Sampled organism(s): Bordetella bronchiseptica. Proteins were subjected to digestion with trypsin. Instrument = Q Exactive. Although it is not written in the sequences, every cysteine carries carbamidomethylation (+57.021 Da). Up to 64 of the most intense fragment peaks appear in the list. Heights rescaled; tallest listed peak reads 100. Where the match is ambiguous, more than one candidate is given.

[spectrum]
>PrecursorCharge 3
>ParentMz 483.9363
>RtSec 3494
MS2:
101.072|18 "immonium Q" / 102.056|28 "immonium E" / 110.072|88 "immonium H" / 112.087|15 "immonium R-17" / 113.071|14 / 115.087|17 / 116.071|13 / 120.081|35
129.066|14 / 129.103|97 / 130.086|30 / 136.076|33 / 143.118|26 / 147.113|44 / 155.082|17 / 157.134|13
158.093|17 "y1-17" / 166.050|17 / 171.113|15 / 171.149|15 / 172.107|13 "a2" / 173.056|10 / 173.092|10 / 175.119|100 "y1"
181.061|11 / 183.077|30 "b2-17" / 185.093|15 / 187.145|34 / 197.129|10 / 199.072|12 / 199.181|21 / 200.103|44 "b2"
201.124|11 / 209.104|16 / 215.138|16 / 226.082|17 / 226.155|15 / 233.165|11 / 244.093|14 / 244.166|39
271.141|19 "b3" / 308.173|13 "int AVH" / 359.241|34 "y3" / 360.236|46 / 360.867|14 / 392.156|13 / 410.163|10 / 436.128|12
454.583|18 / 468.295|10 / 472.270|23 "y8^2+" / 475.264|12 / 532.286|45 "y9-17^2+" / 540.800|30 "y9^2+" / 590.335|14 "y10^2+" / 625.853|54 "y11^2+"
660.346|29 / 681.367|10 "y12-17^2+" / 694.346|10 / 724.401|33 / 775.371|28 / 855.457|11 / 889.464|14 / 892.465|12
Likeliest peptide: AQAVHALREDIAR (99%)
Monoisotopic mass: 1448.7848 Da | Mass error: +1.6 ppm | Matched intensity: 39% | Bonds covered: 6 of 12 | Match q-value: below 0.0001 | Taxon: Bordetella bronchiseptica | Order not fixed by the main ion series: A1-Q2, A6-D10, I11-A12